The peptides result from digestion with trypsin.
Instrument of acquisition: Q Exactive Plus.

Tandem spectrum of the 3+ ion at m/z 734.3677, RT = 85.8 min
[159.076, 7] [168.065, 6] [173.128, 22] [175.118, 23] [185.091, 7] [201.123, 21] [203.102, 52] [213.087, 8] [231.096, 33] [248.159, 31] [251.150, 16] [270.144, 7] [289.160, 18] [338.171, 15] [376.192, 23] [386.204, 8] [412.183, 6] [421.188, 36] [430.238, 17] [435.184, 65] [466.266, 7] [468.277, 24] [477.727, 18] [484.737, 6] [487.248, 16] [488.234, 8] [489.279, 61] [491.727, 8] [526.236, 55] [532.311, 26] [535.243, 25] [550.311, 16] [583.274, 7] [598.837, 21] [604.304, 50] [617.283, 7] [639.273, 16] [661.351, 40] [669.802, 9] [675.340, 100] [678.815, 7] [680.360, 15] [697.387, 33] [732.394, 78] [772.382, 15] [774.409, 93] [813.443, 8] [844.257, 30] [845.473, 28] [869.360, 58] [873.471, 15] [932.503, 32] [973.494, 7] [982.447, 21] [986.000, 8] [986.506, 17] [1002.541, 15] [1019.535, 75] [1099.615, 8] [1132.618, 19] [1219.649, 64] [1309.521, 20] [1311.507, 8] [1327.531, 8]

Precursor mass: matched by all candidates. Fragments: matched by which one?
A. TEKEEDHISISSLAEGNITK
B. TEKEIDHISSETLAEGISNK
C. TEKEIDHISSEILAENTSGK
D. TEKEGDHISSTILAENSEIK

It is A, TEKEEDHISISSLAEGNITK. In terms of matched b and y ions, the counts are 19 for A, 4 for B, 4 for C and 3 for D.

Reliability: 0.99
Peak labels: 248.16: y2, 532.31: y5, 661.35: y6, 732.39: y7, 845.47: y8, 932.50: y9, 1019.54: y10, 1132.62: y11, 1219.65: y12, 986.00: y18^2+, 231.10: b2, 488.23: b4, 617.28: b5, 869.36: b7, 435.18: b7^2+, 982.45: b8, 491.73: b8^2+, 535.24: b9^2+, 678.82: b12^2+, 213.09: b2-18, 526.24: b9-18^2+, 583.27: b10-17^2+, 203.10: a2, 173.13: int. IS-28, 201.12: int. IS, 251.15: int. HI, 386.20: int. GNIT, 986.51: y18^2+ isotope